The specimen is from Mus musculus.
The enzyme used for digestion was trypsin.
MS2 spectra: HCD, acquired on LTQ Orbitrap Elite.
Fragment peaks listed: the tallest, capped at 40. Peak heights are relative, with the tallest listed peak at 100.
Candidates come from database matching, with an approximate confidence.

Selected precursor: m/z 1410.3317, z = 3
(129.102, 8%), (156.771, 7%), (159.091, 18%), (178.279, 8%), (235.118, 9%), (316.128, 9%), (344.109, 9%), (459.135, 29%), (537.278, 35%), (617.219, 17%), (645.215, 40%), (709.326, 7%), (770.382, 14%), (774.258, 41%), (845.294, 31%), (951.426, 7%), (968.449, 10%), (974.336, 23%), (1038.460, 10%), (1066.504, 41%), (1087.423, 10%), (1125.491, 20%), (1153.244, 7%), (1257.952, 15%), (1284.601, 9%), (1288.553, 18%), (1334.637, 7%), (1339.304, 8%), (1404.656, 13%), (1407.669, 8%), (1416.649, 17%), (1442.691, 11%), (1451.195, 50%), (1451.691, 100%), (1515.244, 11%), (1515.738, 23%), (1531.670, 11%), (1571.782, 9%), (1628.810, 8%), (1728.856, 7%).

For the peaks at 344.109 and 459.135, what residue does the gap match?
They sit 115.026 apart, and that matches aspartate (D) (residue mass 115.027).

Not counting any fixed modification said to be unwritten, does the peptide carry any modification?
Yep: acetylation on the N-terminus.

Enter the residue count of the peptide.
Its length is 37 residues.

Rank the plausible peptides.
(ac)-GDEDWEAEILKPHVSSYVPVFEKDKYSSGANGDTFNR
Confidence: confident, 99%

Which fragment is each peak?
1451.691 y26++ iso1, 1451.195 y26++, 1066.504 y19++, 774.258 b6+, 645.215 b5+, 537.278 y4+, 845.294 b7+, 459.135 b4+, 974.336 b8+, 1515.738 y27++ iso1, 1125.491 y11+, 159.091 W immonium, 1288.553 y12+, 1416.649 y13+, 617.219 a5+, 1404.656 p-NH3+++, 1442.691 y26-NH3++, 1515.244 y27++, 1531.670 y14+, 1038.460 y10+, 1087.423 b9+, 968.449 y17++, 1284.601 y23++, 235.118 internal PH, 316.128 internal WE, 344.109 b3+, 1571.782 y28++, 951.426 y9+, 709.326 y6+

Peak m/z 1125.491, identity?
m/z 1125.491 represents y11+, namely the last 11 residues (SSGANGDTFNR), charge 1+.

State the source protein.
ATP-dependent RNA helicase DDX4 (Ddx4, Q61496), residues 2 to 38.

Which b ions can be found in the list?
b3, b4, b5, b6, b7, b8 and b9.

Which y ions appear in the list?
y4, y6, y9, y10, y11, y12, y13, y14, y17, y19, y23, y26, y27 and y28.